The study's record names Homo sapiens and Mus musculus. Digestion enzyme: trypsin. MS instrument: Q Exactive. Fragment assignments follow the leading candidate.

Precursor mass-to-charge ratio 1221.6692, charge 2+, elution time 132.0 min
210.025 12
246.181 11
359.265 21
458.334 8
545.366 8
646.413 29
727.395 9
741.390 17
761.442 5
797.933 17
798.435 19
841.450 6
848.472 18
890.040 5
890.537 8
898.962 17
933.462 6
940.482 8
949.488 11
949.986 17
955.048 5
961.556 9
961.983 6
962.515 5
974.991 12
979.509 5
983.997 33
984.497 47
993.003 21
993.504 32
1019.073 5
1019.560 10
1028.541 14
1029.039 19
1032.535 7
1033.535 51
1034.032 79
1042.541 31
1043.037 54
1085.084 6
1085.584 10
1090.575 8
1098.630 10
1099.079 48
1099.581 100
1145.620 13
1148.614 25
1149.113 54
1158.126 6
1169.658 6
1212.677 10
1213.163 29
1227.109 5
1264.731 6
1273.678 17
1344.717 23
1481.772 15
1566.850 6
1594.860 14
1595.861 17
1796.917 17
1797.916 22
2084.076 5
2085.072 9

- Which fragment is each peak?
  246.181 y2 +VK | 359.265 y3 +I | 458.334 y4 +V | 545.366 y5 +S | 646.413 y6 +T | 761.442 y7 +D | 848.472 y8 +S | 961.556 y9 +I | 1169.658 y11 +AH | 1019.073 y18(2+) | 933.462 b7 | 1032.535 b8 +V | 1145.620 b9 +L | 1273.678 b10 +Q | 1344.717 b11 +A | 1481.772 b12 +H | 741.390 b12(2+) | 1594.860 b13 +I | 797.933 b13(2+) | 841.450 b14(2+) +S | 1796.917 b15 +D | 898.962 b15(2+) | 949.488 b16(2+) +T | 993.003 b17(2+) +S | 2084.076 b18 +V | 1042.541 b18(2+) | 1099.079 b19(2+) +I | 1148.614 b20(2+) +V | 940.482 b16-H2O(2+) | 983.997 b17-H2O(2+) | 984.497 b17-NH3(2+) | 1033.535 b18-H2O(2+) | 1034.032 b18-NH3(2+) | 1090.575 b19-NH3(2+) | 1213.163 parent-NH3(2+) | 798.435 b13(2+) iso1 | 949.986 b16(2+) iso1 | 993.504 b17(2+) iso1 | 1043.037 b18(2+) iso1 | 1099.581 b19(2+) iso1 | 1149.113 b20(2+) iso1 | 1595.861 b13 iso1 | 1797.916 b15 iso1 | 2085.072 b18 iso1

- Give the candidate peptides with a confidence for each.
  1) LYEEEIRVLQAHISDTSVIVK, probability 99%

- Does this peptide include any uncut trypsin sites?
  missed=1; after R7.

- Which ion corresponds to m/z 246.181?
  m/z 246.181: y2, the last 2 residues (VK), charge 1+.